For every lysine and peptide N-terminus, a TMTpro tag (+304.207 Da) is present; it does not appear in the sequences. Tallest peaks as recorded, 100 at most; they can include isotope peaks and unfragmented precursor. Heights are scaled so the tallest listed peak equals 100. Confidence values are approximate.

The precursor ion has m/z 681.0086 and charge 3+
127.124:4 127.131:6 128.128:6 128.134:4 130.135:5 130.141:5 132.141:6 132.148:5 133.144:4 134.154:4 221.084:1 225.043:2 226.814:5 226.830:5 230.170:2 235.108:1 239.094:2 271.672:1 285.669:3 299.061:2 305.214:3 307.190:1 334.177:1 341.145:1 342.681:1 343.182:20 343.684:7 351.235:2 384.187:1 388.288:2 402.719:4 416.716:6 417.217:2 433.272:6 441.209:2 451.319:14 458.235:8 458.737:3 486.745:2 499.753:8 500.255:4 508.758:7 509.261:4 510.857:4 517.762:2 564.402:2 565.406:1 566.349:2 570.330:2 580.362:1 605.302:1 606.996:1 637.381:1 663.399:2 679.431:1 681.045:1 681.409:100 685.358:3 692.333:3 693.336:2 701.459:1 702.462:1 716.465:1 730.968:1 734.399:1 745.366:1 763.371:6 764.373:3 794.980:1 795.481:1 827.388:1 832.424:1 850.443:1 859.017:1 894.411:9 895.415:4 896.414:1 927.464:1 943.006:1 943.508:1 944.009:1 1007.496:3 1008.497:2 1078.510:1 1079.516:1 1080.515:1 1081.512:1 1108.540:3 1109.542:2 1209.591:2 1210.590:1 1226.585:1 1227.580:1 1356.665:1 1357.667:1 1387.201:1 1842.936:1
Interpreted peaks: 458.235: y4, 605.302: y5 +F, 692.333: y6 +S, 763.371: y7 +A, 894.411: y8 +M, 1007.496: y9 +L, 1108.540: y10 +T, 1209.591: y11 +T, 1356.665: y12 +F, 433.272: b1 +Q, 570.330: b2 +H, 285.669: b2(2+), 685.358: b3 +D, 343.182: b3(2+), 832.424: b4 +F, 416.716: b4(2+), 517.762: b6(2+) +TT, 384.187: y3-NH3, 441.209: y4-NH3, 745.366: y7-H2O, 334.177: b3-H2O(2+), 508.758: b6-H2O(2+), 235.108: int SF, 417.217: int TLMA, 305.214: intact tag, 127.124: reporter, 127.131: reporter, 128.128: reporter, 128.134: reporter, 130.135: reporter, 130.141: reporter, 132.141: reporter, 132.148: reporter, 133.144: reporter, 134.154: reporter, 343.684: b3(2+) M+1, 509.261: b6-H2O(2+) M+1, 693.336: y6 M+1, 764.373: y7 M+1, 895.415: y8 M+1, 896.414: y8 M+2, 1008.497: y9 M+1, 1109.542: y10 M+1, 1210.590: y11 M+1, 1357.667: y12 M+1
Proposed peptides:
- QHDFTTLMASFGPER: near certain
PTMs: only the fixed ones | Mass error: -1.0 ppm | Intensity explained: 47% | Bonds covered: 11 of 14 | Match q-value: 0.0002 | Species: Bdellovibrio bacteriovorus

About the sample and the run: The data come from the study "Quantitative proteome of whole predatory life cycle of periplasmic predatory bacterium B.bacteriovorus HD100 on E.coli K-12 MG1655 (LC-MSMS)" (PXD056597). The sample comes from Bdellovibrio bacteriovorus HD100. The sample: strain: HD100 and K-12 MG1655; material: cell pellet; genotype: wild type; medium: Ca/HEPES buffer. Proteins were subjected to digestion with trypsin. The instrument was Orbitrap Fusion Lumos.